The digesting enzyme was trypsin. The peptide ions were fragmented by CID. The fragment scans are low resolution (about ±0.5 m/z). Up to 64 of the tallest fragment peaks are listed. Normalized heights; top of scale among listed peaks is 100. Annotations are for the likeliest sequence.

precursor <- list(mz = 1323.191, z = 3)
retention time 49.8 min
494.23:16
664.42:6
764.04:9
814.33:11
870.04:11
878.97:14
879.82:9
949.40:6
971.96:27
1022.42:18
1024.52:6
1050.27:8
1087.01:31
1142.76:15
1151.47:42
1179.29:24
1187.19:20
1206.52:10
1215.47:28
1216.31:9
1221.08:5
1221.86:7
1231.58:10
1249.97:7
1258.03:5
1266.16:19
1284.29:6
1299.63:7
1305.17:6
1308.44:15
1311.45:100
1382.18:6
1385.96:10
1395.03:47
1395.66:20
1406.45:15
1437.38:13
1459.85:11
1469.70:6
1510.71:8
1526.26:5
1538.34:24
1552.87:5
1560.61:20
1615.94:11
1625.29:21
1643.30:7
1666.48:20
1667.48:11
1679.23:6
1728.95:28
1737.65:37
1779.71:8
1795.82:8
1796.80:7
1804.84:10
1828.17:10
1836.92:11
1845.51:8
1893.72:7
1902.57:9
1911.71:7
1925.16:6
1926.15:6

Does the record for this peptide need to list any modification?
No, none to report.

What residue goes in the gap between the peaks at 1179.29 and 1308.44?
Measured gap 129.15 versus residue mass 129.04: a match to glutamate (E).

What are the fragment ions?
| m/z | ion |
|---|---|
| 494.23 | y4+ |
| 664.42 | y6+ |
| 1024.52 | y10+ |
| 1469.70 | y14+ |
| 1526.26 | y15+ |
| 764.04 | y15++ |
| 814.33 | y16++ |
| 878.97 | y17++ |
| 971.96 | y19++ |
| 1022.42 | y20++ |
| 1087.01 | y21++ |
| 1151.47 | y22++ |
| 1187.19 | y23++ |
| 1215.47 | y24++ |
| 1266.16 | y25++ |
| 1395.03 | y27++ |
| 1459.85 | y28++ |
| 1560.61 | y30++ |
| 1625.29 | y31++ |
| 1804.84 | y34++ |
| 1050.27 | b9+ |
| 1179.29 | b10+ |
| 1308.44 | b11+ |
| 1437.38 | b12+ |
| 1538.34 | b13+ |
| 1666.48 | b15+ |
| 1221.86 | b22++ |
| 1249.97 | b23++ |
| 1737.65 | b33++ |
| 1845.51 | b35++ |
| 1206.52 | y24-H2O++ |
| 1385.96 | y27-H2O++ |
| 1284.29 | b24-H2O++ |
| 1406.45 | b26-H2O++ |
| 1679.23 | b32-H2O++ |
| 1667.48 | b15+ isotope |

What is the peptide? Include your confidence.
{"EETTEEETTEEETGAEETGEETGSEDNGSSEAVTDMK": "99%"}

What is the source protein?
Basic membrane protein A (SAMN02745229_00491, A0A1M5T516, Butyrivibrio fibrisolvens), residues 40 to 76.

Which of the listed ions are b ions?
b9, b10, b11, b12, b13, b15, b22, b23, b33 and b35.

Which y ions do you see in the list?
y4, y6, y10, y14, y15, y16, y17, y19, y20, y21, y22, y23, y24, y25, y27, y28, y30, y31 and y34.